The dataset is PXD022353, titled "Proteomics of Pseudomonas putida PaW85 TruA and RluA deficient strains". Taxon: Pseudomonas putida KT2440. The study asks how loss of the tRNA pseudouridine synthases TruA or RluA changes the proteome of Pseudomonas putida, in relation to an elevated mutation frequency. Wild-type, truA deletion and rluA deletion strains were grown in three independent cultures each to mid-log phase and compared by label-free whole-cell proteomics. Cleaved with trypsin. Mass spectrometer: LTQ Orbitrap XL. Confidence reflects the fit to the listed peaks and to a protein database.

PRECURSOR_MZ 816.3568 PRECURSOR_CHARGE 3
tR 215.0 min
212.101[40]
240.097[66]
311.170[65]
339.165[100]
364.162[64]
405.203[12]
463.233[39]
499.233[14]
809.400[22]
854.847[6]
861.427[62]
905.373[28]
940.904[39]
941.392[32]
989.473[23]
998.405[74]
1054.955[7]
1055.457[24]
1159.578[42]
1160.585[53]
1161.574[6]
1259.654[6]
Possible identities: {"(pyro)-QQVLDATLEQFEHC(cam)DNMTER": "90%"}
Modified residues: cyclisation to pyroglutamate on the N-terminus and carbamidomethylation on C14 | Theoretical neutral mass: 2446.0529 Da | Precursor mass error: -1.8 ppm | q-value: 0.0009 | Protein: Aminopeptidase N (pepN, Q88LB8) | Protein positions: 708-727 | Protein's organism: Pseudomonas putida | Measured neutral mass: 2446.049 Da | Order taken from the database: Q1-Q2, L8-M17, T18-R20
Fragment ions:
405.203,y3
854.847,y13++
905.373,y14++
940.904,y15++
998.405,y16++
1054.955,y17++
240.097,b2
339.165,b3
212.101,a2
311.170,a3